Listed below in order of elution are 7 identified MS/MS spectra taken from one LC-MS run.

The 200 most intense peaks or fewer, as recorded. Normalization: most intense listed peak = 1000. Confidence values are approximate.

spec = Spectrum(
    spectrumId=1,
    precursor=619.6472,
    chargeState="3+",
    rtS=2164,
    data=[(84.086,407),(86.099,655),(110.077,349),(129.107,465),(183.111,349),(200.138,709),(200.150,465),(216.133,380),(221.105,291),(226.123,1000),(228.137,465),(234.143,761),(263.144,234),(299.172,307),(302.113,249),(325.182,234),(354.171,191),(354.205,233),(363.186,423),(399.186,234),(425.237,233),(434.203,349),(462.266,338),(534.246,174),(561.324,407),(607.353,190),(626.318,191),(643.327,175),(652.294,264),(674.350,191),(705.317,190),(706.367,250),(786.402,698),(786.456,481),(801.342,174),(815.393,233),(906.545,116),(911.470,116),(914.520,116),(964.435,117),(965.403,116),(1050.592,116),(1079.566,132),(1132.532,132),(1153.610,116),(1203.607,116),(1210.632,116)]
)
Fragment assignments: [(86.099, "Imm-L/I"), (200.138, "a2+"), (216.133, "y2-H2O+"), (228.137, "b2+"), (234.143, "y2+"), (299.172, "b3+"), (354.171, "b7-H2O++"), (561.324, "y5+"), (706.367, "y13++"), (815.393, "y15++"), (914.520, "y8+")]
Peptide call: NIAM[+15.9949]HAAAM[+15.9949]KPQVLDSK (prob. 90%)
Formula: C78H133N23O25S2
Bonds covered: 6 of 16

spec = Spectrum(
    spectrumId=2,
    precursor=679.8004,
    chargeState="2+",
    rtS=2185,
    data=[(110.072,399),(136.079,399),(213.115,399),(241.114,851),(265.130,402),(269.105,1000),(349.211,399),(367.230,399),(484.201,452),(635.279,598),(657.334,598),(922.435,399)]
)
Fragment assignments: [(110.072, "Imm-H"), (136.079, "Imm-Y"), (241.114, "a2+"), (269.105, "b2+"), (349.211, "y3+"), (484.201, "b4+")]
Peptide call: MHTNESFYTTK (prob. 90%)
Formula: C59H87N15O20S
Bonds covered: 3 of 10

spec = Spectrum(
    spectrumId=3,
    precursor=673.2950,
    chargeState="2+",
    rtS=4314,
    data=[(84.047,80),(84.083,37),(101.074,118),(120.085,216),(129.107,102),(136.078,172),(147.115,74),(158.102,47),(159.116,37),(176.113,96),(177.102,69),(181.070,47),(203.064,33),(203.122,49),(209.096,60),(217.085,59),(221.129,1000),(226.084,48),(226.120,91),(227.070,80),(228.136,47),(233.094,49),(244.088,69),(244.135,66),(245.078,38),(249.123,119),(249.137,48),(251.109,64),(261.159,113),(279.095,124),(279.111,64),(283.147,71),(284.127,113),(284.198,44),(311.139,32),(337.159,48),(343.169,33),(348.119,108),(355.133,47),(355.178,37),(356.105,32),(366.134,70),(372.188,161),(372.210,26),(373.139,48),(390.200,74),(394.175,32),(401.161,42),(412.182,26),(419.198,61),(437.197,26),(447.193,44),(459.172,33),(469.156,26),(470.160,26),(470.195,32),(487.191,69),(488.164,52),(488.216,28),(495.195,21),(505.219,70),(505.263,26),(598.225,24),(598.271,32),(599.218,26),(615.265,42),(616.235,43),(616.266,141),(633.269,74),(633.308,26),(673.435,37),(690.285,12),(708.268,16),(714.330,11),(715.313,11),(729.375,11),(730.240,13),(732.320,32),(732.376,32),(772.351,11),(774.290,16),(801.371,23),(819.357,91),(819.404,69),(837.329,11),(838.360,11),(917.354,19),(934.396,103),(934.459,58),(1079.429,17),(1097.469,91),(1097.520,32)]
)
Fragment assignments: [(136.078, "Imm-Y"), (147.115, "y1+"), (221.129, "a2+"), (249.123, "b2+"), (261.159, "y2+"), (372.188, "y3-H2O+"), (390.200, "y3+"), (394.175, "b3-H2O+"), (412.182, "b3+"), (505.219, "y4+"), (615.265, "y5-H2O+"), (616.266, "y5-NH3+"), (714.330, "y6-H2O+"), (715.313, "y6-NH3+"), (801.371, "y7-H2O+"), (934.396, "y8+"), (1097.469, "y9+")]
Peptide call: TFYDSVQDENK (prob. 99%)
Formula: C58H84N14O23
Bonds covered: 6 of 10

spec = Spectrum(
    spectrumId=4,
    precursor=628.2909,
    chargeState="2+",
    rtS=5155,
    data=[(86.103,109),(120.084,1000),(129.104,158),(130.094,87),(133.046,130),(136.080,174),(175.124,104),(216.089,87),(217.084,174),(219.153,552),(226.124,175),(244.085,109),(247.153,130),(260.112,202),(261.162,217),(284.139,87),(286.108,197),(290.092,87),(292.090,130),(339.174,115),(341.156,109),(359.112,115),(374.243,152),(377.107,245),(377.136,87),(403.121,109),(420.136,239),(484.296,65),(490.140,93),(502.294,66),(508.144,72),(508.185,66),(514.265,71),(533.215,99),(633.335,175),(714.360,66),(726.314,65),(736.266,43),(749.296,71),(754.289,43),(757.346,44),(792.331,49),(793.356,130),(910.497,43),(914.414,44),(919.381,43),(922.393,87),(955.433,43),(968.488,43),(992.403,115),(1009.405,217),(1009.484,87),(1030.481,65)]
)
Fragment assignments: [(219.153, "a2+"), (374.243, "y3+"), (502.294, "y4+"), (633.335, "y5+"), (736.266, "b6-H2O+"), (754.289, "b6+"), (793.356, "y6+"), (922.393, "y7+"), (992.403, "y8-NH3+")]
Peptide call: FVSEC[+57.0215]MQLNK (prob. 90%)
Formula: C53H86N14O17S2
Bonds covered: 5 of 9

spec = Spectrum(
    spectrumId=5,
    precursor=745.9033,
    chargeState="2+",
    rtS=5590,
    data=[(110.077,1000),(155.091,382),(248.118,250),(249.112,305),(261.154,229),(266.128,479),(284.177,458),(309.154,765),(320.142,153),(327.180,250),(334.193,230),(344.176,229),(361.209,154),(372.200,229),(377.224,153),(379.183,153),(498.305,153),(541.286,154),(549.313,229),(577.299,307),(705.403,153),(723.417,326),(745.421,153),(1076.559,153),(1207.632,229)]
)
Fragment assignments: [(248.118, "b2-H2O+"), (266.128, "b2+"), (284.177, "y2+"), (498.305, "y4+"), (705.403, "y6-H2O+"), (723.417, "y6+"), (1076.559, "b9-H2O+"), (1207.632, "b10+")]
Peptide call: HQLFLEPQTIHK (prob. 90%)
Formula: C69H107N19O18
Bonds covered: 4 of 11

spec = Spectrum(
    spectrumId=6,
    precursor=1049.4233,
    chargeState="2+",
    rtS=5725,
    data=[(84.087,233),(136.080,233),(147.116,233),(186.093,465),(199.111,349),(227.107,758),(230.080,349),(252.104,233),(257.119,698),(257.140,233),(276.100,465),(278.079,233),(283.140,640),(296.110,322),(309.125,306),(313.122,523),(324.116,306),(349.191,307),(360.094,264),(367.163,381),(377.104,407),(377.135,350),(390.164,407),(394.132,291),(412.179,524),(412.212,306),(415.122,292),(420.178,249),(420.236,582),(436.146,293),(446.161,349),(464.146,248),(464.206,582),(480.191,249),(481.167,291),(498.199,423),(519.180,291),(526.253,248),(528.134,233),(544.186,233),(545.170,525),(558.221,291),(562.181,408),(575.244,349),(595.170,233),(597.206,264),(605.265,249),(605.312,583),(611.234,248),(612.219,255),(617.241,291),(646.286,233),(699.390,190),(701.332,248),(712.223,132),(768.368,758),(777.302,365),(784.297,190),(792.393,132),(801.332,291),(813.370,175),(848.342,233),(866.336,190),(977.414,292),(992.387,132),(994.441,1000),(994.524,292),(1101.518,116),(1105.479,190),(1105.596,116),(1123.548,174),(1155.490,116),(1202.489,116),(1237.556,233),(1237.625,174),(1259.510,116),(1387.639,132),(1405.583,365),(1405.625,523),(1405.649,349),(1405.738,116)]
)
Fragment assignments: [(147.116, "y1+"), (230.080, "b2+"), (349.191, "y3+"), (360.094, "b3-NH3+"), (420.236, "y4+"), (498.199, "b5-CH4SO+"), (544.186, "b5-H2O+"), (545.170, "b5-NH3+"), (605.312, "y6+"), (646.286, "y12-NH3++"), (768.368, "y7+"), (1237.556, "y11+"), (1387.639, "y13-H2O+"), (1405.649, "y13+")]
Peptide call: DNM[+15.9949]QGMPANEPEYGQAMAK (prob. 85%) or DNMQGM[+15.9949]PANEPEYGQAMAK (prob. 5%)
Same sequence; the site is what is uncertain.
Formula: C85H132N24O32S3
Bonds covered: 8 of 18

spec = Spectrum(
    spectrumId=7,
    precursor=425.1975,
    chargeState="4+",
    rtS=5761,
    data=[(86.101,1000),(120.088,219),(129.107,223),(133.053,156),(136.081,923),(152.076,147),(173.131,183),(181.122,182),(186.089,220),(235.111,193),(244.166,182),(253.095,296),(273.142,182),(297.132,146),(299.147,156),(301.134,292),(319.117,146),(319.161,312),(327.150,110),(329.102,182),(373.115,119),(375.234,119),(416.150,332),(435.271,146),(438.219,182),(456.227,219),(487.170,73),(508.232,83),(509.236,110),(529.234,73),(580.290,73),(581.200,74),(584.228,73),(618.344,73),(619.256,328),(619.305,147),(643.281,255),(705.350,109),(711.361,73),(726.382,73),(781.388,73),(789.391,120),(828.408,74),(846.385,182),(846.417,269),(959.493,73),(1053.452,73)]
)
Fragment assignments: [(235.111, "b2+"), (319.161, "y3+"), (438.219, "y4-H2O+"), (456.227, "y4+"), (581.200, "b5+"), (789.391, "y7+"), (828.408, "y8-H2O+"), (846.417, "y8+"), (959.493, "y9+")]
Peptide call: YAEGC[+57.0215]ASLGGIYHDGK (prob. 90%)
Formula: C73H108N20O25S
Bonds covered: 7 of 15

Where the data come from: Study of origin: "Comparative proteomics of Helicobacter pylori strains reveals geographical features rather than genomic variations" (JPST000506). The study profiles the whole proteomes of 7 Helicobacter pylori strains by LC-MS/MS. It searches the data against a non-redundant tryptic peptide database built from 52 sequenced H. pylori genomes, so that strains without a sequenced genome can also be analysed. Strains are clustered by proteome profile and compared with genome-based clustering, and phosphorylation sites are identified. Digestion was done with trypsin.